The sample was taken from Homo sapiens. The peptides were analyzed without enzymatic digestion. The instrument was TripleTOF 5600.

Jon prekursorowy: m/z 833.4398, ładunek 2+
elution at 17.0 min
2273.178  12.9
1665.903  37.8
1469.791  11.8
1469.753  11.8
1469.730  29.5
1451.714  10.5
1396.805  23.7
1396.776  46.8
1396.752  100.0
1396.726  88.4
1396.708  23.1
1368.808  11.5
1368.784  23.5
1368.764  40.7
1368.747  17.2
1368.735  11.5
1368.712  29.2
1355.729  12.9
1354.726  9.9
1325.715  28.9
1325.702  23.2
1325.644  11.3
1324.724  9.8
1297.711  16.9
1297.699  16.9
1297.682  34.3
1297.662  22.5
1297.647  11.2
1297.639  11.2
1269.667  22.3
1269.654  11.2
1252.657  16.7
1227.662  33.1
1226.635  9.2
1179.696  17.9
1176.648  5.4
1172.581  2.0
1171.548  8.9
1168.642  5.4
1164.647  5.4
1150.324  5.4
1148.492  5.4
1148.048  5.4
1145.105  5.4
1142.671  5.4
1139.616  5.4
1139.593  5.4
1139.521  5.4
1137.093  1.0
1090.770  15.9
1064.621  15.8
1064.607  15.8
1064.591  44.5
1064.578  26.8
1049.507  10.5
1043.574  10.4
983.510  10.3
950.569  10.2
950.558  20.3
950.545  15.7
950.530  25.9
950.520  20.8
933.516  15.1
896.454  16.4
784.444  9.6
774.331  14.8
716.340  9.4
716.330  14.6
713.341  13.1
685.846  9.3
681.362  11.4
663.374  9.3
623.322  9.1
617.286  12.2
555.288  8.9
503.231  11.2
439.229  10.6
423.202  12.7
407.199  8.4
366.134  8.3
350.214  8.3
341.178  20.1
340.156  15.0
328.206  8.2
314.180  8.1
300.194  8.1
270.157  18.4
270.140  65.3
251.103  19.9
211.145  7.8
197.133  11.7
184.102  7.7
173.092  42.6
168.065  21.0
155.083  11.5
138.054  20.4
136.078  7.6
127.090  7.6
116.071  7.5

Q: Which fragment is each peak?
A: 116.07 is y1 | 173.09 is y2 | 270.14 is y3 | 341.18 is y4 | 950.55 is y10 | 1064.59 is y11 | 1227.66 is y12 | 1355.73 is y13 | 1469.75 is y14 | 439.23 is b4 | 716.34 is b6 | 1139.59 is b10 | 1226.64 is b11 | 1325.70 is b12 | 1396.73 is b13 | 155.08 is y2-H2O | 933.52 is y10-NH3 | 1451.71 is y14-H2O | 1064.58 is b9-H2O | 1297.71 is a12 | 1368.75 is a13 | 136.08 is imm Y

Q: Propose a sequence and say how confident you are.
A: VPNQYNPLRGSVAPGP, very high, 99%

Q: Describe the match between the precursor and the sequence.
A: Calculated m/z: 833.4390; error: +1.0 ppm.

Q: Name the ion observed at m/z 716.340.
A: What appears at m/z 716.340 is b6, namely the first 6 residues (VPNQYN), charge 1+.

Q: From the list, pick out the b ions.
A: b4, b6, b10, b11, b12 and b13.

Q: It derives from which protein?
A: Neurogenic locus notch homolog protein 1 (NOTCH1, P46531), residues 2319 to 2334.